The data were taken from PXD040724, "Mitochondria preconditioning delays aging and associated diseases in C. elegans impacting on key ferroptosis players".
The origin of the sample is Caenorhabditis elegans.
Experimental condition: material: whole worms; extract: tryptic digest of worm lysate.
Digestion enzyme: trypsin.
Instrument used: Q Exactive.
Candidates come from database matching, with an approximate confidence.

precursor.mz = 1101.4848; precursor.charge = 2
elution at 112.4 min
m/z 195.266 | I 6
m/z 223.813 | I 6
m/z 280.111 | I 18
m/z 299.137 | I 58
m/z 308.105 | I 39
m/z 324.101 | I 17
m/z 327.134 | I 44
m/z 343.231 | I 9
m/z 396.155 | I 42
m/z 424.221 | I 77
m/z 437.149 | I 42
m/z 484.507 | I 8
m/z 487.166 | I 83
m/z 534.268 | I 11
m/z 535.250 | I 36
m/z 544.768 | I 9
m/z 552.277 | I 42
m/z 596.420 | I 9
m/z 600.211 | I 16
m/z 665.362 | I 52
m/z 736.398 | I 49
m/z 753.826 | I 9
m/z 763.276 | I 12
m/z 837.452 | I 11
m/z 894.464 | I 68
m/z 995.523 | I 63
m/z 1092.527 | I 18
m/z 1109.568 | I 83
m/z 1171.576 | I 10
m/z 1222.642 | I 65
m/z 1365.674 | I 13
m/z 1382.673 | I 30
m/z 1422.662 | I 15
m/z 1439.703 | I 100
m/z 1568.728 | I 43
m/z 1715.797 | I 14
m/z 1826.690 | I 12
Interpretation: YYC[Carbamidomethyl]FEGC[Carbamidomethyl]LNTGTALQNYK, 99%
Chemical formula: C97H140N24O31S2 | Theoretical neutral mass: 2200.9558 Da | Precursor mass error: -0.3 ppm | Bond coverage: 14 of 17 | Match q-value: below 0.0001 | Measured neutral mass: 2200.955 Da
Peaks accounted for: [(280.111, "C[Carbamidomethyl]F-CO internal"), (299.137, "a2"), (308.105, "C[Carbamidomethyl]F internal"), (324.101, "YC[Carbamidomethyl] internal"), (327.134, "b2"), (424.221, "y3"), (437.149, "C[Carbamidomethyl]FE internal"), (487.166, "b3"), (534.268, "y4-H2O"), (535.250, "y4-NH3"), (552.277, "y4"), (600.211, "YC[Carbamidomethyl]FE internal"), (665.362, "y5"), (736.398, "y6"), (763.276, "b5"), (837.452, "y7"), (894.464, "y8"), (995.523, "y9"), (1092.527, "y10-NH3"), (1109.568, "y10"), (1222.642, "y11"), (1382.673, "y12"), (1422.662, "y13-NH3"), (1439.703, "y13"), (1568.728, "y14"), (1715.797, "y15")]